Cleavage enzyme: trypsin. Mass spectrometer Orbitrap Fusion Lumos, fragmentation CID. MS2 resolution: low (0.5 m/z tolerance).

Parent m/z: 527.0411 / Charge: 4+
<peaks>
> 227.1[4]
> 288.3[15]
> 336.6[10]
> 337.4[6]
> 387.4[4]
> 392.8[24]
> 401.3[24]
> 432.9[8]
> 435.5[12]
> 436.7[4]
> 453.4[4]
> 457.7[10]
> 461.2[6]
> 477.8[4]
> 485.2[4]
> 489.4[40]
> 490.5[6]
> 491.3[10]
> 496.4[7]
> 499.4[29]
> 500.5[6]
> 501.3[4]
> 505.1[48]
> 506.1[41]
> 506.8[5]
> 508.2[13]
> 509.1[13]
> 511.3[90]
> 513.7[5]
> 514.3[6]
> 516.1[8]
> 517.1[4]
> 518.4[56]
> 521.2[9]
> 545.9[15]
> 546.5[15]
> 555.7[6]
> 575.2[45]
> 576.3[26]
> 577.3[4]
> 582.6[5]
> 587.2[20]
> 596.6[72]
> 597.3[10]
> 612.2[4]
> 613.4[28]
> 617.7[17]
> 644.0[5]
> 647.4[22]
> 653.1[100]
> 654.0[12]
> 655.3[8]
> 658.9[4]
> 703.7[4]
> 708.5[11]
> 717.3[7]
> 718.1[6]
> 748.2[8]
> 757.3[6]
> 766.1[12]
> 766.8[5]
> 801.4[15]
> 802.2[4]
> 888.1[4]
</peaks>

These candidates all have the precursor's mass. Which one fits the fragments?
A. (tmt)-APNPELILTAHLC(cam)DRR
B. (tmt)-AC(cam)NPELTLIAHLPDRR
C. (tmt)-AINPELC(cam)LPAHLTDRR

(B)

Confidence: high
Fragment annotation: b2 = 461.2, y8(2+) = 489.4, y13(3+) = 511.3, y9(2+) = 545.9, b3 = 575.2, y10(2+) = 596.6, y11(2+) = 653.1, y12-H2O(2+) = 708.5, y13(2+) = 766.1, b5 = 801.4, b5 isotope = 802.2, b14(2+) = 888.1